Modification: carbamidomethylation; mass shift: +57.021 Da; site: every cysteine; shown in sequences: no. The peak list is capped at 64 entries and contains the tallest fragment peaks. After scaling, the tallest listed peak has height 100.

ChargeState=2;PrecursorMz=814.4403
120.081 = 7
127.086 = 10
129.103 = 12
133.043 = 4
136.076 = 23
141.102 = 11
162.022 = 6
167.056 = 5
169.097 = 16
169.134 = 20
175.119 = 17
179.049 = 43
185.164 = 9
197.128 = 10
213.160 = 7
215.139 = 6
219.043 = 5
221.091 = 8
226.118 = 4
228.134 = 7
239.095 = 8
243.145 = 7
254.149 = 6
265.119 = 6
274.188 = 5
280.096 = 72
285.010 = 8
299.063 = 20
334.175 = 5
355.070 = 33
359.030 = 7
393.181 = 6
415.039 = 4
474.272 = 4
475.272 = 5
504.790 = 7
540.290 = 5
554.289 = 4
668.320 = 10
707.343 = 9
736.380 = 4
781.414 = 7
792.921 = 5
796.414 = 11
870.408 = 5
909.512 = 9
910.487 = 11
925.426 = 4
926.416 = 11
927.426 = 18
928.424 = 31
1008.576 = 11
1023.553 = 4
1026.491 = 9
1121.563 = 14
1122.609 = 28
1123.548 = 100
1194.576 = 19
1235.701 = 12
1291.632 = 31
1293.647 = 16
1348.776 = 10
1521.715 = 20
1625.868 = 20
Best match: VLNKPVEEVNIITC
ID confidence: 0.99
Other contenders: -
Mods: only the fixed ones
Mass error: +0.6 ppm
Explained intensity: 25%
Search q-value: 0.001
Cleavage: one end was not made by the enzyme
Order not fixed by the main ion series: V1-L2, N3-E8
Ions assigned: 280.096 y2, 179.049 y1, 1122.609 b10, 1235.701 b11, 1008.576 b9, 1348.776 b12, 185.164 a2, 909.512 b8, 213.160 b2, 504.790 b9++, 393.181 y3, 133.043 C(cam) immonium

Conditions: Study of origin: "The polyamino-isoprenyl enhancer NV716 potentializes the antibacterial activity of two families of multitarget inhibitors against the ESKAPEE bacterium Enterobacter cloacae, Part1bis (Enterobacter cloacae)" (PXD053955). The material is from Enterobacter cloacae. The sample: strain: ATCC 23355; material: cell lysate; extract: streptavidin enrichment of click-labelled proteins. The peptides come from proteins digested with trypsin. Measurements were performed with Q Exactive Plus as the instrument. Note that fragments of known charge are reported as if singly charged.